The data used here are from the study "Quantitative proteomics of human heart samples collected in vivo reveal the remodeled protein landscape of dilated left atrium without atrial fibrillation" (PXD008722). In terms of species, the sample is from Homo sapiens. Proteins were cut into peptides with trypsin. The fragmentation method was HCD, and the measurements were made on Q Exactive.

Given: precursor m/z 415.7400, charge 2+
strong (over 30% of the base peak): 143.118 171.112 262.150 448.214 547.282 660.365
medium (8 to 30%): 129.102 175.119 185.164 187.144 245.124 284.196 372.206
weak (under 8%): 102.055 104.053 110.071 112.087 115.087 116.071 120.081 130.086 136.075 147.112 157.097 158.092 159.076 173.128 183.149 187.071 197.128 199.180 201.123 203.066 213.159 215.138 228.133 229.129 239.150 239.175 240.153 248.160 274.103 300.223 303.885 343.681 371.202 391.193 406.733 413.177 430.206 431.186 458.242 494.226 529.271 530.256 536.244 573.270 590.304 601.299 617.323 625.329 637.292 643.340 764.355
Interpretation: GILVGESR
Match confidence: almost certain, 99%
Chemical formula: C35H63N11O12
Precursor mass error: -0.4 ppm
Explained intensity: 84%
Protein: A-kinase anchor protein 7 isoform gamma (AKAP7, Q9P0M2)
Protein positions: 207-214
Protein's organism: Homo sapiens
Measured neutral mass: 829.465 Da
Order not shown by the fragments: G1-I2
Explained peaks:
102.055  immonium E
112.087  immonium R-NH3
129.102  int. VG-CO
143.118  a2
157.097  int. VG
158.092  y1-NH3
159.076  int. GE-CO
171.112  b2
175.119  y1
185.164  int. LV-CO
187.071  int. GE
213.159  int. LV
245.124  y2-NH3
262.150  y2
274.103  int. GES
284.196  b3
391.193  y3
406.733  parent-H2O(2+)
430.206  y4-H2O
431.186  y4-NH3
448.214  y4
529.271  y5-H2O
530.256  y5-NH3
547.282  y5
643.340  y6-NH3
660.365  y6